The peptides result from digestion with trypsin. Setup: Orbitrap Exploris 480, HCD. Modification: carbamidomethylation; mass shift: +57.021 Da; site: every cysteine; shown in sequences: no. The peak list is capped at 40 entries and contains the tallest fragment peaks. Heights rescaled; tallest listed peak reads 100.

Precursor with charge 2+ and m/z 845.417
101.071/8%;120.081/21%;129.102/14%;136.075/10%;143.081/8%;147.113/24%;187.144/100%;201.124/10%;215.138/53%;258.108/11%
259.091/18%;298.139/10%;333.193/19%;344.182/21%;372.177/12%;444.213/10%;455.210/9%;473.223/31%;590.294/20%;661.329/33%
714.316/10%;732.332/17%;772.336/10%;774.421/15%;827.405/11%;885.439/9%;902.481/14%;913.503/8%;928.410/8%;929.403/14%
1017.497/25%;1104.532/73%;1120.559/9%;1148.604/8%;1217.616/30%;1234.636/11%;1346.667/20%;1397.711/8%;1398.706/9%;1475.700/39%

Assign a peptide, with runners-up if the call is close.
TIEELSDQLAEQWK
Confidence: very strong, 99%

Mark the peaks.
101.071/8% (Imm-Q);120.081/21% (?);129.102/14% (y1-H2O);136.075/10% (?);143.081/8% (?);147.113/24% (y1);187.144/100% (a2);201.124/10% (int LS);215.138/53% (b2);258.108/11% (int EQ)
259.091/18% (int EE);298.139/10% (?);333.193/19% (y2);344.182/21% (b3);372.177/12% (int IEE);444.213/10% (?);455.210/9% (b4-H2O);473.223/31% (b4);590.294/20% (y4);661.329/33% (y5)
714.316/10% (?);732.332/17% (?);772.336/10% (?);774.421/15% (y6);827.405/11% (?);885.439/9% (y7-NH3);902.481/14% (y7);913.503/8% (?);928.410/8% (?);929.403/14% (?)
1017.497/25% (y8);1104.532/73% (y9);1120.559/9% (?);1148.604/8% (?);1217.616/30% (y10);1234.636/11% (?);1346.667/20% (y11);1397.711/8% (?);1398.706/9% (?);1475.700/39% (y12)

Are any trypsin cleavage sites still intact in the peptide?
Missed sites: 0.

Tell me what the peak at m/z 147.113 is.
That's y1 at m/z 147.113, in other words the last residue (K), charge 1+.

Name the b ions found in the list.
b2, b3 and b4.